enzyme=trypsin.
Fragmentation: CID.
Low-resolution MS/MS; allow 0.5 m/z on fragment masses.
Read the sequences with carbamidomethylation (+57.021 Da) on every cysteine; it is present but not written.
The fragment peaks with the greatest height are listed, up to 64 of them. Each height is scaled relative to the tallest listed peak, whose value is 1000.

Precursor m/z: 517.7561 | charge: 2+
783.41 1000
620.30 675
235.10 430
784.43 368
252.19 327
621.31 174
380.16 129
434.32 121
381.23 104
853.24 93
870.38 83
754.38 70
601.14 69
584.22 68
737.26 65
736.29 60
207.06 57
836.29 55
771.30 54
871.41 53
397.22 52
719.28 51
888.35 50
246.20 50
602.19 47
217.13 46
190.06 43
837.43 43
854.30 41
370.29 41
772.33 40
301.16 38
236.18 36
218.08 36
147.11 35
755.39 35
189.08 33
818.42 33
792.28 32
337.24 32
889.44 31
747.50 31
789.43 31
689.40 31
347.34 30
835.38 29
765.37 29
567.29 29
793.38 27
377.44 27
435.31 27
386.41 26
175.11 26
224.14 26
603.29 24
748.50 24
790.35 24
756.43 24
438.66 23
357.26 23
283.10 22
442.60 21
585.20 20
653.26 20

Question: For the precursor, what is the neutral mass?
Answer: From (m/z − 1.00728) × 2 we get 1033.498 Da.

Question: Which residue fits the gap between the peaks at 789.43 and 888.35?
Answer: Observed 98.92, residue mass 99.07, matched to valine (V).

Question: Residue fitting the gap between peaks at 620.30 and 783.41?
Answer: Delta = 163.11; match: tyrosine (Y) (residue mass 163.06).

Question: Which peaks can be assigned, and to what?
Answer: 147.11 (y1) | 246.20 (y2) | 347.34 (y3) | 434.32 (y4) | 620.30 (y5) | 783.41 (y6) | 252.19 (b2) | 789.43 (b6) | 888.35 (b7) | 765.37 (y6-H2O) | 235.10 (b2-NH3) | 397.22 (b3-H2O) | 584.22 (b4-NH3) | 771.30 (b6-H2O) | 870.38 (b7-H2O) | 224.14 (a2) | 435.31 (y4 iso1) | 585.20 (b4-NH3 iso1) | 621.31 (y5 iso1) | 784.43 (y6 iso1) | 889.44 (b7 iso1)

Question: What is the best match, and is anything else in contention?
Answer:
1. NHYWSTVK, 99%

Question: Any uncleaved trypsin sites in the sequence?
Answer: None.